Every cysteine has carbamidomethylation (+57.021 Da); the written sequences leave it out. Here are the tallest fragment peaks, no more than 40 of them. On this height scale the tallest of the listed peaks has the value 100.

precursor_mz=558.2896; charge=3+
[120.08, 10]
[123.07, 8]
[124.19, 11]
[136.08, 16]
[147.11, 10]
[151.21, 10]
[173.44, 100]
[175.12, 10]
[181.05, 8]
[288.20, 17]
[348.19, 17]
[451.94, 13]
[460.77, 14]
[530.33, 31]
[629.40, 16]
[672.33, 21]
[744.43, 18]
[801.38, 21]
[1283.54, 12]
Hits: {"SERDALEQDVLELR": 0.99}
Backbone bonds with an ion: 7 of 13
From protein: Progesterone immunomodulatory binding factor 1 (Pibf1, E9Q6K3)
Protein's organism: Mus musculus
Fragment annotation: y1 (175.12); y2 (288.20); y4 (530.33); y5 (629.40); b6 (672.33); y6 (744.43); b7 (801.38)

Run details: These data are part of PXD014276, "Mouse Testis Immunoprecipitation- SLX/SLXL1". The sample is from Mus musculus. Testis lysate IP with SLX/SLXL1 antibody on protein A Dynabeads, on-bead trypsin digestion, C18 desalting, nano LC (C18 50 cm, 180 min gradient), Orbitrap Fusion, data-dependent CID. Recorded for this sample: material: testis lysate; treatment: SLX/SLXL1 antibody immunoprecipitation. Peptides were generated by digestion with trypsin. Ions fragmented via HCD.